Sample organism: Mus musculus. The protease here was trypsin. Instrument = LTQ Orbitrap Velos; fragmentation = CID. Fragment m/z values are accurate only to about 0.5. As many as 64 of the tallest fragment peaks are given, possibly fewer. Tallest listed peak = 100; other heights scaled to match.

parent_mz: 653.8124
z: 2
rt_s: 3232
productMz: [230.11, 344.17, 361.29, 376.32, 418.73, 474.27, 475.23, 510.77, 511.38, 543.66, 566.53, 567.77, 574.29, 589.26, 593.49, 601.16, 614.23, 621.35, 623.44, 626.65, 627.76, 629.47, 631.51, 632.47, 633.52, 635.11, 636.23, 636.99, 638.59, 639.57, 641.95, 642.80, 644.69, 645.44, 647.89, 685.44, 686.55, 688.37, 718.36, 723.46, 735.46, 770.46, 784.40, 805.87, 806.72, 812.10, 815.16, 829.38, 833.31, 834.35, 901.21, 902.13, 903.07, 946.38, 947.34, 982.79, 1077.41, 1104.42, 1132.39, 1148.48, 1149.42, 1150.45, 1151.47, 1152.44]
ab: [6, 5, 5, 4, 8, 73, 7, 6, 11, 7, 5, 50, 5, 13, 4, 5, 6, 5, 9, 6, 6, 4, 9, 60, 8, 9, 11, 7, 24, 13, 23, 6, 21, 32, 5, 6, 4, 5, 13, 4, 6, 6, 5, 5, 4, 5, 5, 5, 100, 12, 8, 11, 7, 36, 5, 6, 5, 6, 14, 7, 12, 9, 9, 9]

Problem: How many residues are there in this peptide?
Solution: It has 7 residues.

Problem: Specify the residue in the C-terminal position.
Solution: Arginine (R).

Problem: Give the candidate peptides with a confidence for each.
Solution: [TMT6plex]-MC[Nethylmaleimide]EDLWR (prob. 0.99)

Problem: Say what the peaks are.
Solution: {"344.17": "y(2)-NH3", "474.27": "y(3)", "475.23": "y(3) iso1", "589.26": "b(2) or y(4)", "644.69": "p-H2O++", "718.36": "y(5) or b(3)", "833.31": "b(4)", "834.35": "b(4) iso1", "946.38": "y(6)", "947.34": "y(6) iso1", "1132.39": "b(6)"}

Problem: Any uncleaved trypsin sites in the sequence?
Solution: Missed cleavages: none.

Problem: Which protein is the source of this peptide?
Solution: UDP-glucose 4-epimerase (Gale, Q8R059), residues 328 to 334.